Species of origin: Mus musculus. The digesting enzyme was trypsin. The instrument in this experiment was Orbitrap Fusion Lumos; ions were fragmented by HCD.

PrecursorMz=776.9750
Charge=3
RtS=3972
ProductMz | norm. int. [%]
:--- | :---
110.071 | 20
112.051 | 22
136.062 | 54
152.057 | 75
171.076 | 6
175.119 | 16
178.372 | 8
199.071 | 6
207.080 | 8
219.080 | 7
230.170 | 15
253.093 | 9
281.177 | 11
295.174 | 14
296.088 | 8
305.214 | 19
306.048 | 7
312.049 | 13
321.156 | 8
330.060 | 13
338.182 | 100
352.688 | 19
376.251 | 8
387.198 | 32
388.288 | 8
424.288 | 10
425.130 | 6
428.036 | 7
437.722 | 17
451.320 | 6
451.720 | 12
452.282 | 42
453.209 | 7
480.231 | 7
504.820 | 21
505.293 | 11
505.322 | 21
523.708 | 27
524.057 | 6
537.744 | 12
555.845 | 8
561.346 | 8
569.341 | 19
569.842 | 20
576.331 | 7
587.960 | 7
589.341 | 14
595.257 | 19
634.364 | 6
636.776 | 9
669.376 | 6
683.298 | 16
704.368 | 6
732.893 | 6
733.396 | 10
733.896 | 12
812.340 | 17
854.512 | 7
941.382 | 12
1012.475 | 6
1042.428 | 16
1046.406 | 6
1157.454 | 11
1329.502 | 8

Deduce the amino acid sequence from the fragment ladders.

Charge 3+ and m/z 776.9750 put the neutral mass of the precursor at 2327.903 Da.

y ladder as read from the C-terminus, with water plus a proton (19.018) as the base:
y1 175.119: +156.101 = R
y2 338.182: +163.063 = Y
y3 453.209: +115.027 = D
y5 683.298: +230.089 = a mass that would fit E + T, or M + V
y6 812.340: +129.042 = E
y7 941.382: +129.042 = E
y8 1042.428: +101.046 = T
y9 1157.454: +115.026 = D
y11 1329.502: +172.048 = a mass that would fit D + G
End of the y ladder to MH+: 999.41 = a gap, not read here

b series, read from the N-terminus, beginning at a proton (1.007):
b1 452.282: +451.275 = F with the terminal +304.21
b2 589.341: +137.059 = H
b3 704.368: +115.027 = D

Joining the ladders at b 704.368 and y 1329.502: 296.05 = a gap, not read here

That gives [TMTpro]-FHD[gap 296.05][gap 172.048]DTEE[gap 230.089]DYR; these steps do not settle the rest.

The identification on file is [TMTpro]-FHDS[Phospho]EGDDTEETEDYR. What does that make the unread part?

296.05 Da is S[Phospho]E, whose residues add up to 296.041.
172.048 Da is GD, whose residues add up to 172.048.
230.089 Da is TE, whose residues add up to 230.090.
The peptide's calculated mass is 2327.903 Da.

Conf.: 0.99
Fragment annotation: 110.071 (imm H), 175.119 (y1), 253.093 (internal-HD), 295.174 (b2²⁺), 305.214 (tag ion), 321.156 (y2-NH3), 338.182 (y2), 352.688 (b3²⁺), 387.198 (b4-H3PO4²⁺), 424.288 (a1), 451.720 (b5-H3PO4²⁺), 452.282 (b1), 453.209 (y3), 480.231 (b6-H3PO4²⁺), 537.744 (b7-H3PO4²⁺), 561.346 (a2), 589.341 (b2), 595.257 (b8-H3PO4²⁺), 683.298 (y5), 704.368 (b3), 812.340 (y6), 941.382 (y7), 1042.428 (y8), 1157.454 (y9), 1329.502 (y11)